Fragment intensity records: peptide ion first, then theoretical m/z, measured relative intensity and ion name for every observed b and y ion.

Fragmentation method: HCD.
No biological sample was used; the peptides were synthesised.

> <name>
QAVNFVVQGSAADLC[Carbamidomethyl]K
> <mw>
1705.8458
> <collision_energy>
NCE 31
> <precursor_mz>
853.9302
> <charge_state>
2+
Peak m/z,abundance,assignment
1048.509,999,y10
821.382,940,y8
1147.578,588,y11
949.441,529,y9
299.171,411,b3
200.103,353,b2
307.143,294,y2
420.228,294,y3
1408.689,294,y13
1294.646,235,y12
147.113,176,y1
535.254,176,y4
659.351,176,b6
764.361,176,y7
560.283,118,b5
606.292,118,y5
677.329,118,y6
1507.757,118,y14
$$$$

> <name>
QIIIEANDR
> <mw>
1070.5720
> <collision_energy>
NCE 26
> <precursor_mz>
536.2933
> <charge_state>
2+
Peak m/z,abundance,assignment
604.269,999,y5
830.437,949,y7
717.353,809,y6
475.226,440,y4
242.150,370,b2
359.180,190,y6^2
355.234,140,b3
415.722,110,y7^2
404.189,90,y3
175.119,60,y1
468.318,30,b4
943.521,30,y8
290.146,10,y2
597.361,10,b5
$$$$

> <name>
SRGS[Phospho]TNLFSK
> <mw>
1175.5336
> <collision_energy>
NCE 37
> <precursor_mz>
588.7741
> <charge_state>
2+
Peak m/z,abundance,assignment
234.145,999,y2
683.251,709,b6
147.113,669,y1
796.335,490,b7
381.213,350,y3
943.403,120,b8
244.140,60,b2
342.129,50,b6^2
$$$$

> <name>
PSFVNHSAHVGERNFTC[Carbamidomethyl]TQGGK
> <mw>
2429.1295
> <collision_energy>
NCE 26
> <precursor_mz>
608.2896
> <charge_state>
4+
Peak m/z,abundance,assignment
778.366,999,y21^3
749.356,768,y20^3
667.310,230,y18^3
677.812,230,y12^2
185.092,154,b2
489.233,154,b9^2
700.333,154,y19^3
795.876,154,y14^2
147.113,77,y1
629.296,77,y17^3
727.346,77,y13^2
$$$$

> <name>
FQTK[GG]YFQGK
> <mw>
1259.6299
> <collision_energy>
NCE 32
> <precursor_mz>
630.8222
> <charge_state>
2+
Peak m/z,abundance,assignment
985.510,999,y7
642.325,739,y5
276.134,679,b2
204.134,589,y2
479.261,529,y4
884.462,340,y6
332.193,290,y3
782.383,160,b5
147.113,110,y1
377.182,110,b3
493.259,110,y7^2
929.452,60,b6
619.320,50,b4
442.735,40,y6^2
557.288,40,y8^2
1113.569,40,y8
1057.510,20,b7
1114.532,20,b8
$$$$

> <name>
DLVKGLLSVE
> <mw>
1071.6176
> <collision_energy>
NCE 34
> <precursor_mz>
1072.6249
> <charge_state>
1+
Peak m/z,abundance,assignment
229.118,999,b2
626.387,899,b6
513.303,749,b5
745.445,539,y7
328.187,529,b3
739.471,420,b7
826.503,210,b8
456.282,160,b4
957.598,130,y9
925.572,120,b9
844.514,80,y8
148.060,60,y1
334.161,60,y3
617.350,30,y6
247.129,20,y2
$$$$

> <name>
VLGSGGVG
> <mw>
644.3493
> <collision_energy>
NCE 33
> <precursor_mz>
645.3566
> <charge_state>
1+
Peak m/z,abundance,assignment
213.160,999,b2
471.256,820,b6
270.181,482,b3
433.204,410,y6
570.325,339,b7
546.288,303,y7
175.108,268,y2
357.213,232,b4
289.151,196,y4
376.183,161,y5
232.129,143,y3
414.235,143,b5
$$$$

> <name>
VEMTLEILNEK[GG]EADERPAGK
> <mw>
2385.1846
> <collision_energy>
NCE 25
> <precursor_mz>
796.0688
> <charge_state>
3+
Peak m/z,abundance,assignment
1079.544,999,y18^2
906.958,649,y15^2
229.118,609,b2
1014.024,549,y17^2
963.500,480,y16^2
785.895,320,y13^2
842.437,320,y14^2
1144.065,150,y19^2
729.353,140,y12^2
657.368,90,y6
843.432,90,y8
461.206,70,b4
703.333,70,b6
360.159,60,b3
574.291,60,b5
816.417,60,b7
772.395,50,y7
972.474,50,y9
372.224,40,y4
147.113,30,y1
$$$$

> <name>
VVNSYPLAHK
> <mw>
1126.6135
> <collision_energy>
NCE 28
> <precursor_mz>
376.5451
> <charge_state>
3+
Peak m/z,abundance,assignment
565.346,999,y5
355.209,270,y3
284.172,240,y2
199.144,230,b2
283.176,230,y5^2
468.293,150,y4
728.409,140,y6
815.441,140,y7
313.187,110,b3
400.219,110,b4
465.246,90,y8^2
147.113,80,y1
364.708,50,y6^2
514.780,40,y9^2
929.484,40,y8
408.224,30,y7^2
563.282,20,b5
$$$$

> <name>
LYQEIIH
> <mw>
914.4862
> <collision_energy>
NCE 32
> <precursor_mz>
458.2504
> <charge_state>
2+
Peak m/z,abundance,assignment
156.077,999,y1
269.161,460,y2
639.346,280,y5
511.287,230,y4
802.409,210,y6
382.245,160,y3
534.256,160,b4
277.155,150,b2
$$$$

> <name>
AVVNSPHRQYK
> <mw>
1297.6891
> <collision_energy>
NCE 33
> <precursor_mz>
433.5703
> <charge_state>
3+
Peak m/z,abundance,assignment
564.799,999,y9^2
828.448,699,y6
414.727,629,y6^2
515.265,589,y8^2
171.113,420,b2
458.243,380,y7^2
915.480,320,y7
594.336,220,y4
731.395,220,y5
147.113,210,y1
366.201,200,y5^2
1029.522,160,y8
310.176,130,y2
614.333,110,y10^2
438.235,50,y3
$$$$